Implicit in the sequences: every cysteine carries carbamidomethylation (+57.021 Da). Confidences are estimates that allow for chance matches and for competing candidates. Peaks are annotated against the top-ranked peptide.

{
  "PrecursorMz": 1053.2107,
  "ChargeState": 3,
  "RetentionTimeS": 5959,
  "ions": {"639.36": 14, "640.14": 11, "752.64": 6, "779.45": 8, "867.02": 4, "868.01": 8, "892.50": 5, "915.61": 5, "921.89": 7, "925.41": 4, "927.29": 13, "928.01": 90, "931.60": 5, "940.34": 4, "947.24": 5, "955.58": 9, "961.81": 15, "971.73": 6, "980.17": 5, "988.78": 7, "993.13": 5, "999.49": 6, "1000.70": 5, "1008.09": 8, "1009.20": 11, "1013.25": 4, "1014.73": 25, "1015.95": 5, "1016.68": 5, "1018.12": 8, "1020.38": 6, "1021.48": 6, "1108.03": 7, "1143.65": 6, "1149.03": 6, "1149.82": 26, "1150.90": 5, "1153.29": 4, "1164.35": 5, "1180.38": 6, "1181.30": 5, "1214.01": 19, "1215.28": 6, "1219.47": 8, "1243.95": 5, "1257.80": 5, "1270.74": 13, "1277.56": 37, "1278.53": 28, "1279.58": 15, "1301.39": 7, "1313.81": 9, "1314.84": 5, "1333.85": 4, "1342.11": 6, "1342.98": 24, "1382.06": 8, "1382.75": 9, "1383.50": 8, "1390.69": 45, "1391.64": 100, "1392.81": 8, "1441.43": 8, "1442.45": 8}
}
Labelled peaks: y(6) (779.45), y(7) (892.50), y(10) (1277.56), y(10)^2 (639.36), y(11) (1390.69), y(19)^2 (1149.03), y(20)^2 (1214.01), y(22)^2 (1313.81), y(25)^2 (1441.43), y(26)^3 (1014.73), y(10) isotope (1278.53)
Matches:
1. DCTPGSLEALHQKLESLPCKINTRLLY at M+1 | 0.55
2. DCTPGSLEALHQ(+0.98)KLESLPCKINTRLLY | 0.25
Organism: Schizosaccharomyces pombe
Neutral mass: 3156.610 Da (M+1 peak)

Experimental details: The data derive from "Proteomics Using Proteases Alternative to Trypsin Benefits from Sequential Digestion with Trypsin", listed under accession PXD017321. The sample derives from Schizosaccharomyces pombe OY26. Cells lysed in RIPA with protease inhibitors, short in-gel run on 4-12% Bis-Tris gel, reduction/alkylation, in-gel digestion (AspN or GluC, 16 h), C18 StageTip desalting; nanoLC C18 110 min gradient, Orbitrap Elite, top-20 CID in ion trap. Recorded for this sample: strain: oy26; material: whole cell lysate; extract: in-gel digest with AspN. The digest was prepared with Asp-N. Which instrument and fragmentation? LTQ Orbitrap Elite and CID. Low-resolution MS/MS; allow 0.5 m/z on fragment masses.